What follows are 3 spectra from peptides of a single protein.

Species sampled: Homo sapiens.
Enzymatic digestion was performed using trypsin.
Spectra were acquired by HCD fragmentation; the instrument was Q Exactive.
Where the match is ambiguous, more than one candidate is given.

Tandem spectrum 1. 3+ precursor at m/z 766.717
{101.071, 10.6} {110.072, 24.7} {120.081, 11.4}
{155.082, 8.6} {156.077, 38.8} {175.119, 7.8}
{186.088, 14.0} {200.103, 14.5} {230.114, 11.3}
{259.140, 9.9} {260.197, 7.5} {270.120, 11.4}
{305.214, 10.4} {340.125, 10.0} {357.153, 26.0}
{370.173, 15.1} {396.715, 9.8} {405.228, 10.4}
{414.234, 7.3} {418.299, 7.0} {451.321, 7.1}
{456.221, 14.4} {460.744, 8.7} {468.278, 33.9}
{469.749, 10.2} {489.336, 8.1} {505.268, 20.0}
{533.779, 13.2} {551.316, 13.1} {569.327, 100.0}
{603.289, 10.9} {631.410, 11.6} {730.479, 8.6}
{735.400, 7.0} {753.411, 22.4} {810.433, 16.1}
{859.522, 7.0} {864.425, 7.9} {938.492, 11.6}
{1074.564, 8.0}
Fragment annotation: y1+ = 156.077 | y2+ = 270.120 | y3+ = 357.153 | y4+ = 456.221 | y5+ = 603.289 | b1+ = 468.278 | b2+ = 569.327 | b4+ = 753.411 | b5+ = 810.433 | b6+ = 938.492 | y3-NH3+ = 340.125 | b2-H2O+ = 551.316 | b4-H2O+ = 735.400 | int(GQ) = 186.088 | int(QA) = 200.103 | int(AAS) = 230.114 | int(PSGQ) = 370.173 | immonium Q = 101.071 | immonium H = 110.072 | immonium F = 120.081 | intact tag = 305.214
Putative IDs:
#1 (+304.21)-YTPSGQAGAAASESLFVSNH (prob. 99%)

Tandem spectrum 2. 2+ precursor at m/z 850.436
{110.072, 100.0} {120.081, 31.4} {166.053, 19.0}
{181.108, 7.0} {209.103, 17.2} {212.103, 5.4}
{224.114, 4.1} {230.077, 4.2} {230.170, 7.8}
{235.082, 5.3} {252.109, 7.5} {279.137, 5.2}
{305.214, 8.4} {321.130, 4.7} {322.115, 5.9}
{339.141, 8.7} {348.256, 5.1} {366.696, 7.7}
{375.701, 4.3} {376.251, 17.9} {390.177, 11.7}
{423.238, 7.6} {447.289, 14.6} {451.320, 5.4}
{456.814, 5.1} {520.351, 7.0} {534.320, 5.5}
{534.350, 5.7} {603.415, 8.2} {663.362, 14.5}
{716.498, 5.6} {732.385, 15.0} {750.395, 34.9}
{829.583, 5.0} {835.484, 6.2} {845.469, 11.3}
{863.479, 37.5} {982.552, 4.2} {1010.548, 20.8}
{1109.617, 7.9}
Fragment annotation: y3+ = 390.177 | b1+ = 376.251 | b2+ = 447.289 | b3+ = 534.320 | b4+ = 663.362 | b5+ = 750.395 | b6+ = 863.479 | b7+ = 1010.548 | b8+ = 1109.617 | b5-H2O+ = 732.385 | b6-H2O+ = 845.469 | a1+ = 348.256 | a6+ = 835.484 | a7+ = 982.552 | int(HA-CO) = 181.108 | int(HA) = 209.103 | int(NH-CO) = 224.114 | int(NH) = 252.109 | int(SNH-H2O) = 321.130 | int(SNH) = 339.141 | immonium H = 110.072 | immonium F = 120.081 | intact tag = 305.214
Putative IDs:
#1 (+304.21)-AASESLFVSNHAY (prob. 99%)

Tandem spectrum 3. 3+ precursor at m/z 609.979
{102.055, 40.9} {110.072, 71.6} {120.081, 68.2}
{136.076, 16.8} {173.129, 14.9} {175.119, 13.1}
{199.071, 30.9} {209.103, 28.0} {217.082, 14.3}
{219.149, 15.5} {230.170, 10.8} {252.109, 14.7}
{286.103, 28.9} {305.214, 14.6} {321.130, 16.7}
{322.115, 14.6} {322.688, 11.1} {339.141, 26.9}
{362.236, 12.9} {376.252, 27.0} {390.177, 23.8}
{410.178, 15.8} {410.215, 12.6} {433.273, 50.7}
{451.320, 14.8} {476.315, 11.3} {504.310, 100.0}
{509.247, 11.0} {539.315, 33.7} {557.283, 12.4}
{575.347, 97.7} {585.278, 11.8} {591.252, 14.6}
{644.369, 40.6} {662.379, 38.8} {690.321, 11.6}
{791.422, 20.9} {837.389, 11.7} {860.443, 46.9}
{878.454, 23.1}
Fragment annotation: y3+ = 390.177 | y5+ = 591.252 | y6+ = 690.321 | y7+ = 837.389 | b1+ = 362.236 | b2+ = 433.273 | b3+ = 504.310 | b4+ = 575.347 | b5+ = 662.379 | b6+ = 791.422 | b7+ = 878.454 | b5-H2O+ = 644.369 | b7-H2O+ = 860.443 | a3+ = 476.315 | int(SE-H2O) = 199.071 | int(HA) = 209.103 | int(SE) = 217.082 | int(NH) = 252.109 | int(SNH-H2O) = 321.130 | int(SNH) = 339.141 | int(SNHA) = 410.178 | immonium E = 102.055 | immonium H = 110.072 | immonium F = 120.081 | immonium Y = 136.076 | intact tag = 305.214
Putative IDs:
#1 (+304.21)-GAAASESLFVSNHAY (prob. 99%)

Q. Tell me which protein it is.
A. Fructose-bisphosphate aldolase A (ALDOA, P04075).

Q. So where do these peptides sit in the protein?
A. YTPSGQAGAAASESLFVSNH (343-362), GAAASESLFVSNHAY (350-364), AASESLFVSNHAY (352-364).

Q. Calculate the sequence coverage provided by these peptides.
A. 6% of the sequence (22 out of 364 residues).